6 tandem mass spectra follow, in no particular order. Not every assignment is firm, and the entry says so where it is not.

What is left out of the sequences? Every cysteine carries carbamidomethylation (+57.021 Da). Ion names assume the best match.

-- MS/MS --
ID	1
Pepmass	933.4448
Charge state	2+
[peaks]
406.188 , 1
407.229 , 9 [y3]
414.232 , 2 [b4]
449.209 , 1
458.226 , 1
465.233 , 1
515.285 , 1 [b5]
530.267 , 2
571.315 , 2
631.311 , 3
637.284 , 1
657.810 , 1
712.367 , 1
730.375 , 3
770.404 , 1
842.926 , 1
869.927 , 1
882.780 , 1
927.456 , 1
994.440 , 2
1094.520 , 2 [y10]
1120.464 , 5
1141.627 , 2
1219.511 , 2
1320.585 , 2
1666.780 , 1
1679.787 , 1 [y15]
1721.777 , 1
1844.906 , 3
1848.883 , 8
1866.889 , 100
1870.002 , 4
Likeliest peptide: SVNLTEQN(deam)SNNSAVPYK
Match confidence: very low
Competing matches: SVNLTEQNSNN(deam)SAVPYK (very low); SVNLTEQNSN(deam)NSAVPYK (very low)

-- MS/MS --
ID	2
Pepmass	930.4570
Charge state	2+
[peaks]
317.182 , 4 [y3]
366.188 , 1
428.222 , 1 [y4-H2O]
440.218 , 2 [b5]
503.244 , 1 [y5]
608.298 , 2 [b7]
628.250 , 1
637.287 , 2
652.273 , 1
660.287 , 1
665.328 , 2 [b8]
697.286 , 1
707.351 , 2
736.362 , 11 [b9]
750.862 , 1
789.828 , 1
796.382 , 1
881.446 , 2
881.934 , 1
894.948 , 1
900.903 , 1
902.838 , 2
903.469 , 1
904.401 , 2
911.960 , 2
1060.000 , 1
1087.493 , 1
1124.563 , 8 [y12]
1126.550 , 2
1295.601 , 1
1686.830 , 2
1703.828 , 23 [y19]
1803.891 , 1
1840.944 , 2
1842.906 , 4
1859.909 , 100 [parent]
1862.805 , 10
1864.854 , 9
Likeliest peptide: VGP(ox)P(ox)GPAGAP(ox)GP(ox)AGPLGEP(ox)GK
Match confidence: very low
Competing matches: VGP(ox)P(ox)GPAGAP(ox)GPAGP(ox)LGEP(ox)GK (very low)

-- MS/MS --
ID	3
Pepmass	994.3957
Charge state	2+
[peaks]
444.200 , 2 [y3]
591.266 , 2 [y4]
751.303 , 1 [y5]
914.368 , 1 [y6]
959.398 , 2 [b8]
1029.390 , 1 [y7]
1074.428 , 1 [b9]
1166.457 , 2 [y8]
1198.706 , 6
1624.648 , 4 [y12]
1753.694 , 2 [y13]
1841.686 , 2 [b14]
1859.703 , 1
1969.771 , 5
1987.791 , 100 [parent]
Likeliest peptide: AYEGQSWHDYCFHCK
Match confidence: fairly high

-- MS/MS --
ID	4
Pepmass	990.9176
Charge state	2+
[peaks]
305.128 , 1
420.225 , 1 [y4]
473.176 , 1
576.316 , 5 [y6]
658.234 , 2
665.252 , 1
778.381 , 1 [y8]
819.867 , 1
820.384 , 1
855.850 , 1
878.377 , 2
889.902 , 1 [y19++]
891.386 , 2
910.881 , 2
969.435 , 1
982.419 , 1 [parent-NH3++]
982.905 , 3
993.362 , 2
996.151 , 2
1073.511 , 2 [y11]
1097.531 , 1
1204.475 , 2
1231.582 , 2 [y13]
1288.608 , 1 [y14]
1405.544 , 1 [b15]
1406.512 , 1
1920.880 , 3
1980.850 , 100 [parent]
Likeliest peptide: SDASCTAGSAGTHSN(deam)GVSTGR
Match confidence: fairly high

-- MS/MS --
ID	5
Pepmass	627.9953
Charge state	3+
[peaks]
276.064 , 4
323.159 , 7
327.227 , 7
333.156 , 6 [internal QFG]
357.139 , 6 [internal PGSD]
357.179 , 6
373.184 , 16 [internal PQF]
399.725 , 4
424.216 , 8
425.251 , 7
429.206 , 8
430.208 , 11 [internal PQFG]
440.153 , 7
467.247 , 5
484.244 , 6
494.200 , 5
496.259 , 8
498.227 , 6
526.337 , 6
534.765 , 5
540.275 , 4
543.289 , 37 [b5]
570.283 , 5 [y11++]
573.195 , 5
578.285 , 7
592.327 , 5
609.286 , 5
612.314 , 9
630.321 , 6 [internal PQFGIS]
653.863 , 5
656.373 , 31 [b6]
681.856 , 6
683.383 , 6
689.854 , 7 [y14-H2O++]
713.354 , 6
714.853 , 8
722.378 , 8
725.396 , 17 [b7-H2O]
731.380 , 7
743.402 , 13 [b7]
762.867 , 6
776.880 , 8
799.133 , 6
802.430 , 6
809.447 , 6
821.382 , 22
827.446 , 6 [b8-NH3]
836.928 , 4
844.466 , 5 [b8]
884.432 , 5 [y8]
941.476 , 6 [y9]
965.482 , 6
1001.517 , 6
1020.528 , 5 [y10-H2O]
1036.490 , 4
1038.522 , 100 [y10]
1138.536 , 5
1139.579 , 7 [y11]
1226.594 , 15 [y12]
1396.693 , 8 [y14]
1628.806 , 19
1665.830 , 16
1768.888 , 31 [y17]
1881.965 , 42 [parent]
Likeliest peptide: LPQFGISTPGSDLHVN(deam)AK
Match confidence: medium

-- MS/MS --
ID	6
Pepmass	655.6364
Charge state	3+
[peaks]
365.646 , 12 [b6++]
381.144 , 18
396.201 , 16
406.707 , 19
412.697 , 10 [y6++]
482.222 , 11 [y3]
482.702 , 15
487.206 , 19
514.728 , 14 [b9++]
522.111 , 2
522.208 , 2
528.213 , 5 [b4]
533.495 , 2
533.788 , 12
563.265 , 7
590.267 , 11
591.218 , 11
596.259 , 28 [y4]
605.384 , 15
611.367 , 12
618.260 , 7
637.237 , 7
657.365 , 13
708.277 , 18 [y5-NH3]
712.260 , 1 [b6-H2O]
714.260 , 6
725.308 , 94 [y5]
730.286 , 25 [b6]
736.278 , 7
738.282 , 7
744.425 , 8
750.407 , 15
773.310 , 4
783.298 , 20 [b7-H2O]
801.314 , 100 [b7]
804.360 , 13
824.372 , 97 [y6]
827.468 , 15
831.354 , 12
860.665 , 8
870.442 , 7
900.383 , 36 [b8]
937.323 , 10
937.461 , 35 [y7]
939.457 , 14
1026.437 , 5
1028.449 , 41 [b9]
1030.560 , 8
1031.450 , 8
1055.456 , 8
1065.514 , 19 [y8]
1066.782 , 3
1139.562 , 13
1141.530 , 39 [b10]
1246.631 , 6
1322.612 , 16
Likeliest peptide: HQDFN(deam)SAVQLVENFCR
Match confidence: medium
Competing matches: HQ(deam)DFNSAVQLVENFCR (very low)

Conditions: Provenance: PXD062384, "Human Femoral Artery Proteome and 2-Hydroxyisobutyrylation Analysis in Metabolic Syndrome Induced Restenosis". Biological source: Homo sapiens. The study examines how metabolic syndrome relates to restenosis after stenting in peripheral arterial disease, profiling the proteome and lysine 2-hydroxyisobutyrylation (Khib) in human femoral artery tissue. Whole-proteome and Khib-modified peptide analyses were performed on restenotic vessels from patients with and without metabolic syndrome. The protein sample was treated with trypsin for digestion. MS used: timsTOF Pro. Fragments with a clear isotope pattern were recalculated as singly charged ions.